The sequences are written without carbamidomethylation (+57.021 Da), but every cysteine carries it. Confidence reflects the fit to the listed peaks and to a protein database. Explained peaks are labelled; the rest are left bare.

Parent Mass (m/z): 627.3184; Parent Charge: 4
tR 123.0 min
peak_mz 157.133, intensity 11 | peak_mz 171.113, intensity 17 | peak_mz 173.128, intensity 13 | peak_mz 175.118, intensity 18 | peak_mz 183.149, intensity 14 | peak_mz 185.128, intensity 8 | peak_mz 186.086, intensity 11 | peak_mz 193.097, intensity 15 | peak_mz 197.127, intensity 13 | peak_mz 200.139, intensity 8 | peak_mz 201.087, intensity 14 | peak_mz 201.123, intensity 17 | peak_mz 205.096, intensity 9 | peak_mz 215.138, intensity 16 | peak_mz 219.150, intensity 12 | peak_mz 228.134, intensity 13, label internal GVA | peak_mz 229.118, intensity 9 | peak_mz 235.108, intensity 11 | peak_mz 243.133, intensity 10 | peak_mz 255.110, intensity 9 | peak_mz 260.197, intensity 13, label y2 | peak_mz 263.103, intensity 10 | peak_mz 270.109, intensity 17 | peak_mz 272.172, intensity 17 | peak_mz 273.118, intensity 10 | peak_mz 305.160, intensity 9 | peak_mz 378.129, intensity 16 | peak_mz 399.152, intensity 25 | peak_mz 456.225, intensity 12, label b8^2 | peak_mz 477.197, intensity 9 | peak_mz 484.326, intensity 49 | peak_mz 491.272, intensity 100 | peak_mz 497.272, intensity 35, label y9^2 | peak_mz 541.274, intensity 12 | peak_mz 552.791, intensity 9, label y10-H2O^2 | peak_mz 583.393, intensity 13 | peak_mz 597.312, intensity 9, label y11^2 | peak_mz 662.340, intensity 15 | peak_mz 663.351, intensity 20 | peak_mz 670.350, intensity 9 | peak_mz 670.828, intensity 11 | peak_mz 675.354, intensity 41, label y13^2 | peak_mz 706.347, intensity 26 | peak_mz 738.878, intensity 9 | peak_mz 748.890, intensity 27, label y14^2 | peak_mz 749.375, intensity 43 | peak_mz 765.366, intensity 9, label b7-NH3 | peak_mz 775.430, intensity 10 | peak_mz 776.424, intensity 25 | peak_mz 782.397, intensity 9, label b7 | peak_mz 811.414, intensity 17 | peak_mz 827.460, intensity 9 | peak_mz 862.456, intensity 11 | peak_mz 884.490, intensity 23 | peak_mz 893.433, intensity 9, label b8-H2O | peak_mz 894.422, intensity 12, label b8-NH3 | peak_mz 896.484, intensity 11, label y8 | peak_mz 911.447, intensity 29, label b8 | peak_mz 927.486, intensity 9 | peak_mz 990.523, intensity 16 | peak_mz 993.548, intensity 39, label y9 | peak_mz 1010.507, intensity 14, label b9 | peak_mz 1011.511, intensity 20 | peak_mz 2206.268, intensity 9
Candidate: QFHQIGAEVFGVAEPHADAEIIK
Est. probability: 0.90
Modifications: none
Elemental formula: C114H172N30O34
Error: -8.3 ppm
Share of listed intensity explained: 27%
Bonds covered: 8 of 22
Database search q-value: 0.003
From protein: Histidine--tRNA ligase (hisS, O66522)
Location: 123-145
Protein's organism: Aquifex aeolicus
Order taken from the database: Q1-A7, G11-V12, A13-E14, H16-I21, I22-K23

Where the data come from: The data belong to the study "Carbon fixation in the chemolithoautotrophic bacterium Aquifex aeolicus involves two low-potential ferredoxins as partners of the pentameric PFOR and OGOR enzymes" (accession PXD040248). The material is from Aquifex aeolicus. Digestion protease: trypsin. Acquired on Q Exactive with HCD.